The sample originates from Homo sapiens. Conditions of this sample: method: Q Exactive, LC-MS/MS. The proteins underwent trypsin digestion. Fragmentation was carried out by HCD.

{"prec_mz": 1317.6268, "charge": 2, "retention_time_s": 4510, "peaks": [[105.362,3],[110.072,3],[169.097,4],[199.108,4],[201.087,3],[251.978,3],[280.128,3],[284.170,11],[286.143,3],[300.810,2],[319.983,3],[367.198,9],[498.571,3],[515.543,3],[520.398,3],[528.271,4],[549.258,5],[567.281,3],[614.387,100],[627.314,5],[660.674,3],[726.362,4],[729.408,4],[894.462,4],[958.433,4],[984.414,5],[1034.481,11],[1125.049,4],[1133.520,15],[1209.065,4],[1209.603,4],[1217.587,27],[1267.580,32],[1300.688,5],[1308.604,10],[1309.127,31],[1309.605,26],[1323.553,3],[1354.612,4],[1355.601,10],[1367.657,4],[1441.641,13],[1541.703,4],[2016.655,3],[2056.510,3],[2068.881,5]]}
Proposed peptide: EAPAPTPTSLEVSSPPDTTEEVDHK [0.90]
Chemical formula: C112H176N28O45 | Calculated mass: 2633.2344 Da | Mass error: +1.7 ppm | Explained intensity: 49% | Protein: Na(+)/H(+) exchange regulatory cofactor NHE-RF3 (PDZK1, Q5T2W1) | Residues: 351-375 | Protein's organism: Homo sapiens
Fragment annotation:
  1267.580 y11
  1309.127 precursor-NH3^2
  1217.587 y23^2
  1133.520 y21^2
  1441.641 y13
  1034.481 y19^2
  284.170 y2
  1308.604 precursor-H2O^2
  367.198 int. PAPT
  627.314 y5
  549.258 b6-H2O
  199.108 int. PT
  1354.612 y12
  169.097 int. AP
  1209.065 y23-NH3^2
  1367.657 b14
  958.433 y8
  280.128 b3-H2O
  110.072 imm(H)
  201.087 b2
  567.281 b6